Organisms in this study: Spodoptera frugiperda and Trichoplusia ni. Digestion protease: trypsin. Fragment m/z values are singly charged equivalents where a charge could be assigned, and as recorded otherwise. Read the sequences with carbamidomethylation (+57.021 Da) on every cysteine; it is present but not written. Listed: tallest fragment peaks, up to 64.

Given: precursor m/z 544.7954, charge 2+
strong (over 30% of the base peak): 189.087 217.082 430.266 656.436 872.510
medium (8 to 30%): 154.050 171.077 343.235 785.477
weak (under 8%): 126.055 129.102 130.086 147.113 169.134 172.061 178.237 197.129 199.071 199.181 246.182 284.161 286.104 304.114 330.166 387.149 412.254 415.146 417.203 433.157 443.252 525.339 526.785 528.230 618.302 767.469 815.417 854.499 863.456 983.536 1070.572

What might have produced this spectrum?
- SESEIISPVK - near certain

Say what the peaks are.
147.113 y1+, 246.182 y2+, 343.235 y3+, 430.266 y4+, 656.436 y6+, 785.477 y7+, 872.510 y8+, 217.082 b2+, 304.114 b3+, 433.157 b4+, 129.102 y1-H2O+, 130.086 y1-NH3+, 412.254 y4-H2O+, 525.339 y5-H2O+, 767.469 y7-H2O+, 854.499 y8-H2O+, 983.536 y9-H2O+, 199.071 b2-H2O+, 286.104 b3-H2O+, 415.146 b4-H2O+, 528.230 b5-H2O+, 189.087 a2+, 169.134 internal PV-CO, 197.129 internal PV, 284.161 internal SPV, 330.166 internal SEI, 443.252 internal SEII

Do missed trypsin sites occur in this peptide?
Missed cleavages: none.

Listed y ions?
y1, y2, y3, y4, y6, y7 and y8.